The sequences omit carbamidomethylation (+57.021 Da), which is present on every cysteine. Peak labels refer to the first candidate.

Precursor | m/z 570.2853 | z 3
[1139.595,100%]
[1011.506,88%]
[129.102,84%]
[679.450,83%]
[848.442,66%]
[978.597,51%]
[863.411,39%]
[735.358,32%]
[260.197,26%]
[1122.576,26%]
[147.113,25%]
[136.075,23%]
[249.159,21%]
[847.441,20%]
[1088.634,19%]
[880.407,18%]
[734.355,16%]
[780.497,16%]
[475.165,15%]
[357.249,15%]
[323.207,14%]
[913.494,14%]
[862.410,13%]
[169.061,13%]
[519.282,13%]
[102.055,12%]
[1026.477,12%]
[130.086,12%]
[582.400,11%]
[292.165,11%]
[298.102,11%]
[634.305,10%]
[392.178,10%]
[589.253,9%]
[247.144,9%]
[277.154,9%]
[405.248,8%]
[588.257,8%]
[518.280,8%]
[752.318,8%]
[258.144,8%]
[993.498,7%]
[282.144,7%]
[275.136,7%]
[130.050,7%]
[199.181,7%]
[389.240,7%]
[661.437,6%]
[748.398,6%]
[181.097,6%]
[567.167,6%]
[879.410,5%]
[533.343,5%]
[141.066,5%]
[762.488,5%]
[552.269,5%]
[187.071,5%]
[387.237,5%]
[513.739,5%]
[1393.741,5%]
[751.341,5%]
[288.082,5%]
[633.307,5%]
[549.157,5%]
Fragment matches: 102.06 (a1), 129.10 (y1-H2O), 130.09 (y1-NH3), 147.11 (y1), 169.06 (b2-H2O), 187.07 (b2), 260.20 (y2), 288.08 (internal DGD), 298.10 (b3-H2O), 323.21 (internal PPK), 357.25 (y3), 533.34 (internal PPKPL), 582.40 (y5), 679.45 (y6), 762.49 (y7-H2O), 780.50 (y7), 978.60 (y9), 1393.74 (y13)
Match: EGEDGDQPTTPPKPLK
Probability: 99%
Competing matches: none in contention
Modifications: none | Share of listed intensity explained: 35% | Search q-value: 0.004 | Stretches of unproven order: E1-G2, D4-Q7, P8-T9, P12-K13

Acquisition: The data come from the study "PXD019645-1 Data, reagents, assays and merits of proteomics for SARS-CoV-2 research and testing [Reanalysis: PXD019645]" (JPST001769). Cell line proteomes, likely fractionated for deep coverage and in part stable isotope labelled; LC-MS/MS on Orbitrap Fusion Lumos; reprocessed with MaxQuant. The proteins were cleaved with trypsin. The data come from Orbitrap Fusion Lumos.